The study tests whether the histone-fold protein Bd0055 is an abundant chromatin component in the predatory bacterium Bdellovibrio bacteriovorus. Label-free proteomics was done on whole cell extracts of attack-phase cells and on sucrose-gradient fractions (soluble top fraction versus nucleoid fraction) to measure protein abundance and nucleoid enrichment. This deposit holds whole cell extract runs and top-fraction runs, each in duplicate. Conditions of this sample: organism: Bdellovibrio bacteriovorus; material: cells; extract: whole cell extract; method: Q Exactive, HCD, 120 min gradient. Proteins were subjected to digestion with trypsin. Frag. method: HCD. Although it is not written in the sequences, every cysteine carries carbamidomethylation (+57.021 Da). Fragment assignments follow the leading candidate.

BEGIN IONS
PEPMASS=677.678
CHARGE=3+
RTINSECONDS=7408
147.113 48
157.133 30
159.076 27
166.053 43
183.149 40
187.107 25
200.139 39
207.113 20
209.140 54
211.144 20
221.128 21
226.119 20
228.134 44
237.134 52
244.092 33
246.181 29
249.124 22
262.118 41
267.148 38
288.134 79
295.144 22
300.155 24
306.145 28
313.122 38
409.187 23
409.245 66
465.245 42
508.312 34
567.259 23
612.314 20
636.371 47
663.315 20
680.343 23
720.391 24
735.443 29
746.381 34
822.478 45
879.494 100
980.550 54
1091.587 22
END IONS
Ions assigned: 147.113 y1 +K; 246.181 y2 +V; 409.245 y3 +Y; 508.312 y4 +V; 636.371 y5 +Q; 735.443 y6 +V; 822.478 y7 +S; 879.494 y8 +G; 980.550 y9 +T; 612.314 y11^2 +DQ; 159.076 b2 +AS; 306.145 b3 +F; 567.259 b5 +FN; 680.343 b6 +L; 288.134 b3-H2O; 663.315 b6-NH3; 187.107 SV internal; 200.139 NL-CO internal; 228.134 NL internal; 244.092 QD internal; 262.118 FN internal; 267.148 FF-CO internal; 295.144 FF internal; 409.187 FFN internal
Likeliest peptide: ASFFNLQDQTGSVQVYVK, 99%
Molecular formula: C92H139N23O29 | Intensity explained: 65% | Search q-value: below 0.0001 | Precursor neutral mass: 2030.012 Da